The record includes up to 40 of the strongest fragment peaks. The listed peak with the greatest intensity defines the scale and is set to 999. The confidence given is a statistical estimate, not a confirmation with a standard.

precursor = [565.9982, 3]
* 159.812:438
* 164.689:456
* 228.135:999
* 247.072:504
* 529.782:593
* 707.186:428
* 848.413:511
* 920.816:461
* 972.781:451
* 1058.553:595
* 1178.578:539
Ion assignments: 228.135 b(2), 1058.553 y(9), 529.782 y(9)^2, 848.413 y(7)
Peptide call: LNILLAPIYSVQHSK - tentative

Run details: The biological source of the sample is Mus musculus. For digestion, trypsin was used. Precursors were fragmented using HCD; instrument: Orbitrap Exploris 480.